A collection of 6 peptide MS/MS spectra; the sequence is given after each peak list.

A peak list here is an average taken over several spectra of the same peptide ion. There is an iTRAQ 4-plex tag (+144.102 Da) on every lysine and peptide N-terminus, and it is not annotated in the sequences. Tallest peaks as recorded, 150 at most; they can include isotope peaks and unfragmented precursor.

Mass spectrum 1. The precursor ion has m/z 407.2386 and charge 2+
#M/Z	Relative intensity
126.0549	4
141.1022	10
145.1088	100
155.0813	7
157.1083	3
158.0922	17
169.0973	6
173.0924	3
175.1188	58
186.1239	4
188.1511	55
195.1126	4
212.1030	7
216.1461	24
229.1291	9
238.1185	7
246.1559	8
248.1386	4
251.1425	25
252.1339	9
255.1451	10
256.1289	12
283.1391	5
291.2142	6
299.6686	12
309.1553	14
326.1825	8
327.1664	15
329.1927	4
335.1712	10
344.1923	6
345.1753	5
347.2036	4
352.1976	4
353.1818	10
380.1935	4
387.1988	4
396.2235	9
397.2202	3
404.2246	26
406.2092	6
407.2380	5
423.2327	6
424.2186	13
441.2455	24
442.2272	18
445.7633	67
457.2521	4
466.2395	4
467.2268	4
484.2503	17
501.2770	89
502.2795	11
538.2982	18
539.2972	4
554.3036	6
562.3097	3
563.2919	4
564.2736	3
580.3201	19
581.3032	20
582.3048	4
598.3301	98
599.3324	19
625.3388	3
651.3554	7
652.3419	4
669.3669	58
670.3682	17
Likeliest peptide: APPGTAR (99%)
Elemental formula: C32[13C]3H60N11[15N]O10 | Protein's organism: Arabidopsis thaliana
Peaks accounted for: whole tag (145.1088) | y6 (598.3301) | y5 (501.2770) | y1 (175.1188) | a1 (188.1511) | y4 (404.2246) | y5++ (251.1425) | b1 (216.1461) | y6-NH3 (581.3032) | y6-H2O (580.3201) | y6 M+1 (599.3324) | y5-NH3 (484.2503) | y1-NH3 (158.0922) | int PGTA (327.1664) | int PPGTA (424.2186) | y6++ (299.6686) | int PGT (256.1289) | y5 M+1 (502.2795) | int PPGT (353.1818) | int PPG (252.1339) | y2-NH3 (229.1291) | y2 (246.1559) | int PG (155.0813) | int PGT-H2O (238.1185) | parent++ (407.2380) | y3 (347.2036) | y6-NH3 M+1 (582.3048) | y3-H2O (329.1927) | int PP (195.1126) | y4-NH3 (387.1988) | y1-H2O (157.1083) | int TA (173.0924)

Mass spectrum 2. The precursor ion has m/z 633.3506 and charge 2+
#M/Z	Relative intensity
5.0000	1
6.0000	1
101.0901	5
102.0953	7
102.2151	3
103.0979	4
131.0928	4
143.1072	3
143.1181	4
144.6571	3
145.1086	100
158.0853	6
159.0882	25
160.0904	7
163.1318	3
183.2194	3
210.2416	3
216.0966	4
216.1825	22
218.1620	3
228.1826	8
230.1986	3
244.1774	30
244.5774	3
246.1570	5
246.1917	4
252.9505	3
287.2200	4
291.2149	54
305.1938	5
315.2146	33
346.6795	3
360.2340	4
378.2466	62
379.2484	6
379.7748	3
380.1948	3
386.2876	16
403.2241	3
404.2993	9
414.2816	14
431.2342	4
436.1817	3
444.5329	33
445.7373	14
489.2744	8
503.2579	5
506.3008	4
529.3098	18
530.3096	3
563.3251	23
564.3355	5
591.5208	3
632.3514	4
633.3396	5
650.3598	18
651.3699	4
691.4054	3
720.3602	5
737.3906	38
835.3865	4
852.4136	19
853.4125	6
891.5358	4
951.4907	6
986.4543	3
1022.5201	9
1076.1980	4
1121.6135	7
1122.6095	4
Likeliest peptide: VAVDSSGQSK (99%)
Elemental formula: C47[13C]6H92N14[15N]2O19 | Protein's organism: Arabidopsis thaliana
Peaks accounted for: whole tag (145.1086) | y2 (378.2466) | y1 (291.2149) | y6 (737.3906) | b2 (315.2146) | b1 (244.1774) | y4 (563.3251) | a1 (216.1825) | y7 (852.4136) | b4 (529.3098) | y5 (650.3598) | a3 (386.2876) | b3 (414.2816) | y9 (1022.5201) | y3-NH3 (489.2744) | y2 M+1 (379.2484) | y8 (951.4907) | y7 M+1 (853.4125) | y6-NH3 (720.3602) | y9-NH3++ (503.2579) | y4 M+1 (564.3355) | a2 (287.2200) | y2-H2O (360.2340) | y5 M+1 (651.3699) | y7-NH3 (835.3865) | int QS (216.0966) | y3 (506.3008) | b4 M+1 (530.3096)

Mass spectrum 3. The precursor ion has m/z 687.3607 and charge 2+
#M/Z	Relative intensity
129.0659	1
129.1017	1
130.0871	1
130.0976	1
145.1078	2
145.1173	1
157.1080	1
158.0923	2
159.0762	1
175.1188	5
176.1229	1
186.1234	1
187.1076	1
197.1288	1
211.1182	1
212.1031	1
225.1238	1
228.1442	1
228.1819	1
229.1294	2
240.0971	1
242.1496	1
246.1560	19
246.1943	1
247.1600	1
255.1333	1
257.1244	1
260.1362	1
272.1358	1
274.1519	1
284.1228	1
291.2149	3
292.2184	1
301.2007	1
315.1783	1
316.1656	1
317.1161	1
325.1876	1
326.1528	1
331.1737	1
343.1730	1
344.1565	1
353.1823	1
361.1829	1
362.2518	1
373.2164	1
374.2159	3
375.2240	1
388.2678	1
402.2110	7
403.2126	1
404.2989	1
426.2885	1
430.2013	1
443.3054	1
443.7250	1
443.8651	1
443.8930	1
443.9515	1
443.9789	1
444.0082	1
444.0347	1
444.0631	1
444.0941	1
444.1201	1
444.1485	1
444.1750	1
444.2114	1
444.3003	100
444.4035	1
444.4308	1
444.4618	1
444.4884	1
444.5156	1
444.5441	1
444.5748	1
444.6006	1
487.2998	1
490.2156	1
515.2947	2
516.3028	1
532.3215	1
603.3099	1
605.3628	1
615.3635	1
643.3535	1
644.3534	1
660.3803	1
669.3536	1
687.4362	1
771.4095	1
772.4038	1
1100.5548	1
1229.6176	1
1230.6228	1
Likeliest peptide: EGAIQQLEN(deam)AR (98%)
Elemental formula: C54[13C]3H96N17[15N]O21 | Protein's organism: Arabidopsis thaliana
Peaks accounted for: y2 (246.1560) | b3 (402.2110) | y1 (175.1188) | a3 (374.2159) | y1-NH3 (158.0923) | b4 (515.2947) | y2-NH3 (229.1294) | whole tag (145.1078) | b5 (643.3535) | b2 (331.1737) | y3 (361.1829) | y2 M+1 (247.1600) | b1 (274.1519) | a4 (487.2998) | b6 (771.4095) | b3 M+1 (403.2126) | y3-NH3 (344.1565) | y1-H2O (157.1080) | int GAI (242.1496) | y3-H2O (343.1730) | y2-H2O (228.1442) | y1 M+1 (176.1229) | b4 M+1 (516.3028) | a3 M+1 (375.2240) | b6 M+1 (772.4038) | y5 (603.3099) | b5 M+1 (644.3534) | a5 (615.3635)

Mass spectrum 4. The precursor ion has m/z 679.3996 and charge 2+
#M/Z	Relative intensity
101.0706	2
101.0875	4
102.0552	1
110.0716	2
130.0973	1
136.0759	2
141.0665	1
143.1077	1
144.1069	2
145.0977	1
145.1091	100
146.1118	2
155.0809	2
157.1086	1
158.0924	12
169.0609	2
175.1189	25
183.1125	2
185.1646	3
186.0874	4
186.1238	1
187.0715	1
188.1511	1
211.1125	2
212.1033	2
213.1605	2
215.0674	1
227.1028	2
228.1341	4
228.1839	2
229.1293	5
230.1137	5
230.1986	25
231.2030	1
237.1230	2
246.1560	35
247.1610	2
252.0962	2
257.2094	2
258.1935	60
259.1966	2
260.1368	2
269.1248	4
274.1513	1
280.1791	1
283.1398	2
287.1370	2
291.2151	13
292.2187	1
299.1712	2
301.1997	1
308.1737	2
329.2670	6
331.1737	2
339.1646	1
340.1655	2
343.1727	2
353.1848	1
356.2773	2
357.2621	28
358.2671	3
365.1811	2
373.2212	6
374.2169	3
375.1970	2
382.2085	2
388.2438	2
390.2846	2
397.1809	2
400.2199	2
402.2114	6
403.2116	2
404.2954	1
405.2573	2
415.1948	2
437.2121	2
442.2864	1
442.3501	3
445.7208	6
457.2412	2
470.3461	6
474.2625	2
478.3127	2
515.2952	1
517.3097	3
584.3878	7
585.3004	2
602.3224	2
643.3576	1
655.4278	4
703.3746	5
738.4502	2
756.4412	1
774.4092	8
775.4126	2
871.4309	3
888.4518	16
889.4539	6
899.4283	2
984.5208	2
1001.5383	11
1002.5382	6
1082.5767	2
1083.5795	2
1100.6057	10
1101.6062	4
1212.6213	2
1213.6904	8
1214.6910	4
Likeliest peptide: LVINATQVEAR (99%)
Elemental formula: C56[13C]3H104N17[15N]O18 | Protein's organism: Arabidopsis thaliana
Peaks accounted for: whole tag (145.1091) | b1 (258.1935) | y2 (246.1560) | b2 (357.2621) | y1 (175.1189) | a1 (230.1986) | y8 (888.4518) | y1-NH3 (158.0924) | y9 (1001.5383) | y10 (1100.6057) | y7 (774.4092) | b4 (584.3878) | b3 (470.3461) | a2 (329.2670) | y8 M+1 (889.4539) | y9 M+1 (1002.5382) | y2-NH3 (229.1293) | int TQ (230.1137) | y6 (703.3746) | y10 M+1 (1101.6062) | int NAT-H2O (269.1248) | int NA (186.0874) | int IN (228.1341) | b5 (655.4278) | a3 (442.3501) | y8-NH3 (871.4309) | int VI-CO (185.1646) | b2 M+1 (358.2671) | y5 (602.3224) | b1 M+1 (259.1966) | int VI (213.1605) | int TQ-H2O (212.1033) | y3 (375.1970) | y7 M+1 (775.4126) | Q immonium (101.0706) | y4 (474.2625) | int INA (299.1712) | whole tag M+1 (146.1118) | y5-NH3 (585.3004) | int NATQ (415.1948) | int INAT (400.2199) | y4-NH3 (457.2412) | int NAT (287.1370) | y10-NH3 (1083.5795) | y2 M+1 (247.1610) | y1-H2O (157.1086) | a1 M+1 (231.2030) | E immonium (102.0552)

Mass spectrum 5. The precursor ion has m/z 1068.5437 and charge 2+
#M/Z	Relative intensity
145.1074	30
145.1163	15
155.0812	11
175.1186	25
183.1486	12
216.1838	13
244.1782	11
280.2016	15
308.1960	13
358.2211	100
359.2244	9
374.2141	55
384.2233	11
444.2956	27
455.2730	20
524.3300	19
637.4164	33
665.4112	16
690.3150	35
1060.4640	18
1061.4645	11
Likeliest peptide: VGGPPLPSGGLPGTDNSDQAR (90%)
Elemental formula: C87[13C]3H146N27[15N]O32 | Protein's organism: Arabidopsis thaliana
Peaks accounted for: b3 (358.2211) | y3 (374.2141) | y6 (690.3150) | a6 (637.4164) | whole tag (145.1074) | y1 (175.1186) | b4 (455.2730) | y10 (1060.4640) | b6 (665.4112) | int PPL (308.1960) | a1 (216.1838) | y10 M+1 (1061.4645) | b1 (244.1782) | int GP (155.0812) | b3 M+1 (359.2244)

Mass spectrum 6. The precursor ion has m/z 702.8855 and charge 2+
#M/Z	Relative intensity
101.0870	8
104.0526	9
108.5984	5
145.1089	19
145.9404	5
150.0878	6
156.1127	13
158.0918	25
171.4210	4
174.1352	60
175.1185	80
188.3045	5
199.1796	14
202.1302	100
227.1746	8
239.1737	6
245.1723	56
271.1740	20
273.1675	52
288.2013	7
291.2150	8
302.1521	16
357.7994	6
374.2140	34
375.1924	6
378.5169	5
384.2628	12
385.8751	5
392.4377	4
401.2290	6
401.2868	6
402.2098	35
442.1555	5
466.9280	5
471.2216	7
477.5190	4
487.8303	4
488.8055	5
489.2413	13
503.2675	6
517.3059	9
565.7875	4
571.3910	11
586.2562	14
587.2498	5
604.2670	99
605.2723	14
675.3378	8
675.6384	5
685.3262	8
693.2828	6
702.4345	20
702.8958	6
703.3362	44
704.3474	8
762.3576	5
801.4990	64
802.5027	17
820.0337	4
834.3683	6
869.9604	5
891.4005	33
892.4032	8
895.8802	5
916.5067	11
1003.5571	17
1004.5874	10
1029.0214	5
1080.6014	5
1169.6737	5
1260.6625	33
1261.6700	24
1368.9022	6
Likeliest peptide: GAESDVMGLLLR (99%)
Elemental formula: C57[13C]3H105N16[15N]O19S | Protein's organism: Arabidopsis thaliana
Peaks accounted for: b1 (202.1302) | b5 (604.2670) | y1 (175.1185) | y7 (801.4990) | a1 (174.1352) | a2 (245.1723) | b2 (273.1675) | b3 (402.2098) | a3 (374.2140) | b8 (891.4005) | y1-NH3 (158.0918) | y2-NH3 (271.1740) | whole tag (145.1089) | y9 (1003.5571) | y7 M+1 (802.5027) | int MGL (302.1521) | b5-H2O (586.2562) | int LL-CO (199.1796) | b5 M+1 (605.2723) | b4 (489.2413) | y3-NH3 (384.2628) | y5 (571.3910) | M immonium (104.0526) | int LL (227.1746) | b8 M+1 (892.4032) | b6-H2O (685.3262) | y2 (288.2013) | b7 (834.3683) | y3 (401.2868) | b5-H2O M+1 (587.2498)

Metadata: Source species: Arabidopsis thaliana. The data were collected using HCD fragmentation.